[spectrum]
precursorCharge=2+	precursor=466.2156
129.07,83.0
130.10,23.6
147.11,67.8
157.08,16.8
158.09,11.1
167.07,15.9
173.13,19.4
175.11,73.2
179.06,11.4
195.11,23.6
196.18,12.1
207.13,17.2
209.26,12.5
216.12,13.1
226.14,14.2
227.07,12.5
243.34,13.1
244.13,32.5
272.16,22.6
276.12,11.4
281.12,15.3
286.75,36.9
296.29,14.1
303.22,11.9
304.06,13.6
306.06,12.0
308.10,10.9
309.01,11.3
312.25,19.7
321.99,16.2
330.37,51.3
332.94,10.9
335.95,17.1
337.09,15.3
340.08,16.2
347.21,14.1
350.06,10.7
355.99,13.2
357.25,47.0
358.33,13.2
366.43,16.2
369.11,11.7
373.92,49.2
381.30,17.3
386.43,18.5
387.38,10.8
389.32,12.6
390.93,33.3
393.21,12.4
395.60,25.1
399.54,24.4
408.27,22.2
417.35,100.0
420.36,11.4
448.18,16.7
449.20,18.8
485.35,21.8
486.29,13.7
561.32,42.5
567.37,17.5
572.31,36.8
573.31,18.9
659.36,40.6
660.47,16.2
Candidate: SSSSKLS(ph)R [0.70]; alternatively SSSS(ph)KLSR [0.20]; alternatively SSS(ph)SKLSR [0.10]
Protein match: Band 4.1-like protein 3 (Epb41l3, Q9WV92)
Species: Mus musculus
Fragment annotation under the best match: 357.25 is y3-98; 485.35 is y4-98; 373.92 is y7-98^2; 147.11 is a2; 157.08 is b2-18 or y1-18; 175.11 is y1 or b2; 244.13 is y2-98 or b3-18; 330.37 is b7-98^2 or y6-98^2; 572.31 is y5-98 or b6-18; 659.36 is y6-98 or b7-98; 417.35 is p-98^2; 358.33 is y3-98 13C

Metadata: The sample was taken from Mus musculus. Instrument used: Orbitrap Fusion Lumos. Expect fragment mass errors of up to 0.5 m/z.